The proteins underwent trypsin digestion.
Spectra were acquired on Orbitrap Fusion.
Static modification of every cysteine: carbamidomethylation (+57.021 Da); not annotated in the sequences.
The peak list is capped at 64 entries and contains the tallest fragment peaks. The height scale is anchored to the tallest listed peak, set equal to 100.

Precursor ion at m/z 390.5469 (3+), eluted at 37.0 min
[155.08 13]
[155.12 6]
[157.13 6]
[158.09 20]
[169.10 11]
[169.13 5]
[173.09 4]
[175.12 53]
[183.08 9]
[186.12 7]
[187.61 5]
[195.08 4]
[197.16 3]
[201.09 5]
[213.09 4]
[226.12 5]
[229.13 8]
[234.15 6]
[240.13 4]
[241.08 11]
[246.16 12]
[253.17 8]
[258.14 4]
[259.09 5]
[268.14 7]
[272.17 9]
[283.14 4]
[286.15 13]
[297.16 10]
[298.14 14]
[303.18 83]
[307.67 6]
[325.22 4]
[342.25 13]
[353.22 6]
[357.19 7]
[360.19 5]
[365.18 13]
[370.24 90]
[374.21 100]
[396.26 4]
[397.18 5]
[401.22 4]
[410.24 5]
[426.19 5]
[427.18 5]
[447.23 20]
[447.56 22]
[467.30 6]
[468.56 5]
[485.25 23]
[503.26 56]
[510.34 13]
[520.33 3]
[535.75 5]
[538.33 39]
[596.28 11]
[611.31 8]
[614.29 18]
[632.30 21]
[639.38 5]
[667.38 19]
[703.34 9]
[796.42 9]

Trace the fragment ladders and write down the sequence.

The precursor has m/z 390.5469 and charge 3+, which gives a neutral mass of 1168.619 Da.

y series from the C-terminal end, starting value H2O + H+ (19.018):
y1 175.12: +156.10 = R
y2 246.16: +71.04 = A
y3 303.18: +57.02 = G
y4 374.21: +71.03 = A
y5 503.26: +129.05 = E
y6 632.30: +129.04 = E
y7 703.34: +71.04 = A
Mass difference, last y ion to MH+: 466.29 = an unread stretch

b ladder as read from the N-terminus, with a proton (1.007) as the base:
b ion 370.24: +369.23 = an unread stretch
b ion 467.30: +97.06 = P
b ion 538.33: +71.03 = A
b ion 667.38: +129.05 = E
b ion 796.42: +129.04 = E

The steps fix <gap 369.23>PAEEAGAR, where a mass stands for residues that they leave open.

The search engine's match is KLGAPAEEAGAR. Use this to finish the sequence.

Gap 369.23 -> KLGA (369.238)
The peptide's calculated mass is 1168.620 Da.

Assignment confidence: 0.99
Annotation: {"y1-17": 158.09, "internal-AP": 169.10, "internal-AE-28": 173.09, "y1": 175.12, "internal-AE-18": 183.08, "y4^2": 187.61, "internal-AE": 201.09, "internal-GAP": 226.12, "y2-17": 229.13, "b5^2": 234.15, "internal-APA": 240.13, "internal-EE-18": 241.08, "y2": 246.16, "internal-EE": 259.09, "y3-17": 286.15, "internal-GAPA": 297.16, "internal-PAE": 298.14, "y3": 303.18, "a4": 342.25, "b4-17": 353.22, "y4-17": 357.19, "b4": 370.24, "y4": 374.21, "internal-PAEE": 427.18, "b5": 467.30, "y5-18": 485.25, "y5": 503.26, "a6": 510.34, "b6-18": 520.33, "b6": 538.33, "y6-18": 614.29, "y6": 632.30, "a7": 639.38, "b7": 667.38, "y7": 703.34, "b8": 796.42}